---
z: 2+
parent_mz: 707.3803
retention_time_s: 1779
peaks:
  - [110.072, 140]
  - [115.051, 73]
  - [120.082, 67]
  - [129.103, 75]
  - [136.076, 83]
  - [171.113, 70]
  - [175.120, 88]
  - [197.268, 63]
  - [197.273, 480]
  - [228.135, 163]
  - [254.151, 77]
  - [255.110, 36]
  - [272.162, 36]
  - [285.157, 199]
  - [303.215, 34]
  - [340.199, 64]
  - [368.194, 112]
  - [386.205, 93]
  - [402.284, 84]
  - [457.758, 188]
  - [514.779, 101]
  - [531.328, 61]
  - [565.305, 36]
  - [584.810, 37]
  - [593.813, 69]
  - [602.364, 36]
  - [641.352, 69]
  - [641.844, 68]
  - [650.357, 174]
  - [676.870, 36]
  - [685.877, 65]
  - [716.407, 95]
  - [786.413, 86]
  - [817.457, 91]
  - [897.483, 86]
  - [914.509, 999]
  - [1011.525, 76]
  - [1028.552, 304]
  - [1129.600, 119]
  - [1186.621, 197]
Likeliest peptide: (carb)-ALGTNPTNAEVRK
Reliability: confident
PTMs: carbamylation on the N-terminus; Theoretical neutral mass: 1412.7372 Da; Error: +6.3 ppm; From protein: Myosin light chain 1/3, skeletal muscle isoform (MYL1, P05976); Position in protein: 81-93
Peaks accounted for: 115.051 b1 | 129.103 y1-H2O | 171.113 internal-LG | 228.135 b2 | 254.151 internal-LGT-H2O | 272.162 internal-LGT | 285.157 b3 | 303.215 y2 | 368.194 b4-H2O | 386.205 b4 | 402.284 y3 | 457.758 y8 2+ | 514.779 y9 2+ | 531.328 y4 | 565.305 y10 2+ | 584.810 y11-H2O 2+ | 593.813 y11 2+ | 602.364 y5 | 641.352 y12-H2O 2+ | 641.844 y12-NH3 2+ | 650.357 y12 2+ | 716.407 y6 | 817.457 y7 | 897.483 y8-NH3 | 914.509 y8 | 1011.525 y9-NH3 | 1028.552 y9 | 1129.600 y10 | 1186.621 y11

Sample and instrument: The biological source of the sample is Homo sapiens. Sample conditions: strain: HEK293; material: cells; fraction: 12. Enzyme: trypsin. Fragmentation type: HCD.